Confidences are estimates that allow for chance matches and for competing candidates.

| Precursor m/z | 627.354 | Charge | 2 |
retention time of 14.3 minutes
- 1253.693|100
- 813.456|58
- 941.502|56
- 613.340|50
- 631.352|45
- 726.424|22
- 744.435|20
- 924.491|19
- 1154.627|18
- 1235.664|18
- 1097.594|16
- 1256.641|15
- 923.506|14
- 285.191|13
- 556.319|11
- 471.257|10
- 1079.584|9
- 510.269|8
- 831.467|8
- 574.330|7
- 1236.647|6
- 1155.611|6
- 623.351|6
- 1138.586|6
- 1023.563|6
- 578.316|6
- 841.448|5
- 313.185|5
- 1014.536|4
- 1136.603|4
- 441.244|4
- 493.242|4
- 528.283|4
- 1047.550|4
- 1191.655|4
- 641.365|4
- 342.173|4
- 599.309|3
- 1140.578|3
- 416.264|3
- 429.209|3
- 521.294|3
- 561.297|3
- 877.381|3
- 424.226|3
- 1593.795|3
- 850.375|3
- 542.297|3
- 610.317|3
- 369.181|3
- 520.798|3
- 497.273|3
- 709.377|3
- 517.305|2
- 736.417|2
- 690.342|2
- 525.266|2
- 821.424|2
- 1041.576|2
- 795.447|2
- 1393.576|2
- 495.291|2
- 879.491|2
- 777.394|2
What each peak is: 416.264 y4, 517.305 y5, 574.330 y6, 631.352 y7, 744.435 y8, 813.456 y9, 941.502 y10, 471.257 y10^2, 520.798 y11^2, 1097.594 y12, 1154.627 y13, 313.185 b4, 441.244 b5, 510.269 b6, 623.351 b7, 1079.584 b13, 556.319 y6-18, 613.340 y7-18, 726.424 y8-18, 795.447 y9-18, 923.506 y10-18, 924.491 y10-17, 1023.563 y11-17, 1136.603 y13-18, 424.226 b5-17, 493.242 b6-17, 821.424 b10-17, 285.191 a4, 1253.693 precursor
Plausible peptides:
* VGGVQS(-18.01)LGGTGALR [0.75]
* VGGVQSLGGT(-18.01)GALR [0.05]
Same sequence; the site is what is uncertain.
Observed mass: 1252.693 Da

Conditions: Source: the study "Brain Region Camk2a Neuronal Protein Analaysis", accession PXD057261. Sample organism: Mus musculus. Peptides were produced with trypsin as the protease. MS used: timsTOF Pro.